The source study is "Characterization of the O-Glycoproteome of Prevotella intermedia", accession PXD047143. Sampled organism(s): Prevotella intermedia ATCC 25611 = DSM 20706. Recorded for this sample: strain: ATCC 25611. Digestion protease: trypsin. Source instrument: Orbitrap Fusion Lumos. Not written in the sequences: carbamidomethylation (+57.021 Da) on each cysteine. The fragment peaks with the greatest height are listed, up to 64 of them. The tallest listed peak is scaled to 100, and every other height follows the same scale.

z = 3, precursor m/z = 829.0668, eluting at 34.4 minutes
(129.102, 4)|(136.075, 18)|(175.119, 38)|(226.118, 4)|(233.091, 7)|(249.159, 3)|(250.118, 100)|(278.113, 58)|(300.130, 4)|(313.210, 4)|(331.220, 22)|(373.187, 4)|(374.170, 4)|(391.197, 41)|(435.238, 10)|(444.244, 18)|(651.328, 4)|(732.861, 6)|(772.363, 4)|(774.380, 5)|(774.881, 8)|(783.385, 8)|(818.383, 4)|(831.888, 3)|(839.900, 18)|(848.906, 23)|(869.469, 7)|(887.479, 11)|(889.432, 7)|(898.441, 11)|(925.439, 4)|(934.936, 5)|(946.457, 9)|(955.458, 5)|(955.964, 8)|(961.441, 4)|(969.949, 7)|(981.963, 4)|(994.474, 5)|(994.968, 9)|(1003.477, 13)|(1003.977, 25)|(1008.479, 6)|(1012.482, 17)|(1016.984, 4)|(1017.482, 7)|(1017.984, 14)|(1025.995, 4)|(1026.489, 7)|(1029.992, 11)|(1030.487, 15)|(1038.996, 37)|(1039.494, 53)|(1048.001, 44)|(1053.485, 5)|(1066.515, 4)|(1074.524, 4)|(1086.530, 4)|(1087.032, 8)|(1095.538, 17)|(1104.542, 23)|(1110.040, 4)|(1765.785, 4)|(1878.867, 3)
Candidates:
- NYIANNVMTYGEIDSRPTDRR, very strong
Modified residues: none; Monoisotopic mass: 2484.1816 Da; Error: -1.2 ppm; Bonds covered: 13 of 20; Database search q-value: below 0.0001; Neutral mass: 2484.179 Da; Residues whose order the peaks leave open: N1-Y2, G11-D14, S15-P17, T18-D19
Ions assigned: 136.075 -> Imm-Y, 175.119 -> y1, 250.118 -> a2, 278.113 -> b2, 300.130 -> ANN internal, 313.210 -> y2-H2O, 331.220 -> y2, 373.187 -> b3-H2O, 374.170 -> b3-NH3, 391.197 -> b3, 435.238 -> y7-H2O++, 444.244 -> y7++, 651.328 -> y11++, 732.861 -> y12++, 772.363 -> b7-NH3, 774.380 -> y13-H2O++, 774.881 -> y13-H2O++ M+1, 783.385 -> y13++, 839.900 -> y14-H2O++, 848.906 -> y14++, 869.469 -> y7-H2O, 887.479 -> y7, 889.432 -> y15-H2O++, 898.441 -> y15++, 946.457 -> y16-H2O++, 955.458 -> y16++, 955.964 -> y16++ M+1, 961.441 -> b17-NH3++, 969.949 -> b17++, 1003.977 -> y17-NH3++, 1012.482 -> y17++, 1038.996 -> y18-H2O++, 1039.494 -> y18-NH3++, 1048.001 -> y18++, 1095.538 -> y19-H2O++, 1104.542 -> y19++